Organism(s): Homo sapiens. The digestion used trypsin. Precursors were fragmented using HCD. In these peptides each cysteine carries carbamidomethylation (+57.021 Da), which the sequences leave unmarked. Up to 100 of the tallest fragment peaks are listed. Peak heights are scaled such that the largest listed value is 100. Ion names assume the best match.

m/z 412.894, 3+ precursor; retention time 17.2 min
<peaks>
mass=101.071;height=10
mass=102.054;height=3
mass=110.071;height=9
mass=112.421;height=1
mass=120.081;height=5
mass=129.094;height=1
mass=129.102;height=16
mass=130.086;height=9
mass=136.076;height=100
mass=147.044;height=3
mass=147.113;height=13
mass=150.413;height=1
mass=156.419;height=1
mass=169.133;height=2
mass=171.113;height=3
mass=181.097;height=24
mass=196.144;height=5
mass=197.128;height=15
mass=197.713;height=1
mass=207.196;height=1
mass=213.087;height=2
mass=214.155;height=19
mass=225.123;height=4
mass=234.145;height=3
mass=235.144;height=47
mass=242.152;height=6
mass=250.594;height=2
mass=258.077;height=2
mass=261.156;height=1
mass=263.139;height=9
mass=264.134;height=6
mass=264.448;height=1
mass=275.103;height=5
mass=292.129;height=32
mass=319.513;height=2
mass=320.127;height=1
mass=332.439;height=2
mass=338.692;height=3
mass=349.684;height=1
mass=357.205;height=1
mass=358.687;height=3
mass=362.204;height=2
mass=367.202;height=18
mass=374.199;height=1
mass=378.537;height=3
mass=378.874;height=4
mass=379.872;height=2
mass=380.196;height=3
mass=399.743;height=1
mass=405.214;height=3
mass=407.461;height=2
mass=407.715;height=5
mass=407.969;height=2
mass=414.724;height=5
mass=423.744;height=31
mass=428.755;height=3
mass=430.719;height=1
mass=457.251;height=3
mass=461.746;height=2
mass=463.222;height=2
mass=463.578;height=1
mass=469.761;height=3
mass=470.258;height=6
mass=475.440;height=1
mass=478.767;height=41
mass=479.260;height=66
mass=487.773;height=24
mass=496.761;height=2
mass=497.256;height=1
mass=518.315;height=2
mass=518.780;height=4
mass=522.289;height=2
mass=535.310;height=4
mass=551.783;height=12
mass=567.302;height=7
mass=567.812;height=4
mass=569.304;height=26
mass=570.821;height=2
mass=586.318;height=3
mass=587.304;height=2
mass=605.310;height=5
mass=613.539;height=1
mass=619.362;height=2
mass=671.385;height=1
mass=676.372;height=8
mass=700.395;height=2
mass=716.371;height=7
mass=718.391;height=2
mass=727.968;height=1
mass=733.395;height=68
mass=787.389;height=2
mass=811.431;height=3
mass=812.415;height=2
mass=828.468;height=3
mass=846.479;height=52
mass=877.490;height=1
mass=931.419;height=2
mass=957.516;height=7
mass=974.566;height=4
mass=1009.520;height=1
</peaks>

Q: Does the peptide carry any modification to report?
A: Negative.

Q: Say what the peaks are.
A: 147.11 -> y1+; 261.16 -> y2+; 362.20 -> y3+; 676.37 -> y6+; 338.69 -> y6++; 733.40 -> y7+; 367.20 -> y7++; 846.48 -> y8+; 423.74 -> y8++; 487.77 -> y9++; 569.30 -> y10++; 379.87 -> y10+++; 263.14 -> b2+; 129.10 -> y1-H2O+; 130.09 -> y1-NH3+; 716.37 -> y7-NH3+; 358.69 -> y7-NH3++; 828.47 -> y8-H2O+; 957.52 -> y9-NH3+; 478.77 -> y9-H2O++; 479.26 -> y9-NH3++; 235.14 -> a2+; 171.11 -> internal-LG; 214.16 -> internal-QL-CO; 242.15 -> internal-QL; 264.13 -> internal-YQ-CO; 292.13 -> internal-YQ; 405.21 -> internal-YQL; 101.07 -> Imm-Q; 136.08 -> Imm-Y

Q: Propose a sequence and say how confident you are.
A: VYQLGGTRTNK 0.99